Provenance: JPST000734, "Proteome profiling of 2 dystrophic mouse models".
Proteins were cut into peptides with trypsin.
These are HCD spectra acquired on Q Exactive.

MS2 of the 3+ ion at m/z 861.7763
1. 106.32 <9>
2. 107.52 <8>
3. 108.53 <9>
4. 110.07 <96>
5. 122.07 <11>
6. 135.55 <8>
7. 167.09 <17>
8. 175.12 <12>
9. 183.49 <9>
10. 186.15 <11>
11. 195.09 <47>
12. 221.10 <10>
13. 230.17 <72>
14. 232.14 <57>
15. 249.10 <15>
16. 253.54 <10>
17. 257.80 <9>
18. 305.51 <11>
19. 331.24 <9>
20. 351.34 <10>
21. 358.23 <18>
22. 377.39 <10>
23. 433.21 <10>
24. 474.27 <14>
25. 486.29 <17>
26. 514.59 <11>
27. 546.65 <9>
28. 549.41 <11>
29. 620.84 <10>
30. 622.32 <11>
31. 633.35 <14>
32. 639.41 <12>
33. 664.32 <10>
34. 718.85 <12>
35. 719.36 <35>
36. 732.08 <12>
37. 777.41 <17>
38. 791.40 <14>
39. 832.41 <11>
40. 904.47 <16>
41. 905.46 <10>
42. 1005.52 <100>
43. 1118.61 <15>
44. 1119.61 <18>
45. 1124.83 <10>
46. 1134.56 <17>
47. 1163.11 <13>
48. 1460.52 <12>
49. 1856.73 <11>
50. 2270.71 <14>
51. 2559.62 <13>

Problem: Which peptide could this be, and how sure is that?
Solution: (tmt)-QQFSGIDEHGHLTISTELEGR
Estimated confidence: 99%
Also possible: none found

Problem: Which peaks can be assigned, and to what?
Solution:
imm H 110.07
int(HG-CO) 167.09
y_1 175.12
int(HG) 195.09
cleaved tag 230.17
y_2 232.14
b_1 358.23
y_4 474.27
b_2 486.29
b_3 633.35
b_5 777.41
y_7 791.40
y_8 904.47
b_7 1005.52
y_10 1118.61
y_10 M+1 1119.61
b_8 1134.56

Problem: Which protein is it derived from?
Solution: Nidogen-1 (Nid1, P10493), residues 533 to 553.

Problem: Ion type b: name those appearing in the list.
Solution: b1, b2, b3, b5, b7 and b8.

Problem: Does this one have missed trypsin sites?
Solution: None.

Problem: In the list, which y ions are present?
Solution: y1, y2, y4, y7, y8 and y10.